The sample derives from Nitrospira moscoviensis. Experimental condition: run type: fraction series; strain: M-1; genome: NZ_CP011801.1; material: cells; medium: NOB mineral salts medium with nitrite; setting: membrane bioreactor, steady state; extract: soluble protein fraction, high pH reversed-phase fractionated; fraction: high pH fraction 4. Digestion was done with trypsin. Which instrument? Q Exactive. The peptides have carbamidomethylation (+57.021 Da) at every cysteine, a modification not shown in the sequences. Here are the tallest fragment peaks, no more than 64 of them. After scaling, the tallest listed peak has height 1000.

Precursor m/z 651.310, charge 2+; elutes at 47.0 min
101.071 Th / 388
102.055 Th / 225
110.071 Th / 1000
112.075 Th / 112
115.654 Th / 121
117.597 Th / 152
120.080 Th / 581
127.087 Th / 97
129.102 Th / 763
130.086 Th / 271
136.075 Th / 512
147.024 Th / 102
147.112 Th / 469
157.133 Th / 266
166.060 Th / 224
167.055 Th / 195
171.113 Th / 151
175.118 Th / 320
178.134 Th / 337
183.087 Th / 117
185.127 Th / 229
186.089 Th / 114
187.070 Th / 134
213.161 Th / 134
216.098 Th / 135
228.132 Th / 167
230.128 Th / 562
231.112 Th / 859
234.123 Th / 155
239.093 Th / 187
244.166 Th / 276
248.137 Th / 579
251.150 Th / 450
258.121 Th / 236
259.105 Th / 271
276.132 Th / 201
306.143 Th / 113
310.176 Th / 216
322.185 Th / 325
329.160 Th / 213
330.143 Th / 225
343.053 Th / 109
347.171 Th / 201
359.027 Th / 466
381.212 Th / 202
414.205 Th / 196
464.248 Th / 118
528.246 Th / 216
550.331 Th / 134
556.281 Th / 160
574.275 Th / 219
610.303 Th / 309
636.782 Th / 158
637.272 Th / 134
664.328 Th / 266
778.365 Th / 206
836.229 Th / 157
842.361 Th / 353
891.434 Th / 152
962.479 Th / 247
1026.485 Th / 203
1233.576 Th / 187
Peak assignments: 101.071 -> a1, 102.055 -> immonium E, 120.080 -> immonium F, 129.102 -> y1-H2O, 130.086 -> y1-NH3, 136.075 -> immonium Y, 147.112 -> y1, 248.137 -> a2, 258.121 -> b2-H2O, 259.105 -> b2-NH3, 276.132 -> b2, 310.176 -> y2, 329.160 -> b3-H2O, 330.143 -> b3-NH3, 347.171 -> b3, 381.212 -> y3, 464.248 -> y4-CH4SO, 528.246 -> y4, 556.281 -> b5-H2O, 664.328 -> y6-CH4SO, 778.365 -> y7-CH4SO, 842.361 -> y7, 1026.485 -> y9
Sequence: QFALNAEM[+15.9949]AYK
Certainty: secure
Modified residues: oxidation on M8
Calculated monoisotopic mass: 1300.6122 Da
Intensity explained: 43%
Bond coverage: 7 of 10
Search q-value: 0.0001
Protein's organism: Nitrospira moscoviensis
Measured neutral mass: 1300.605 Da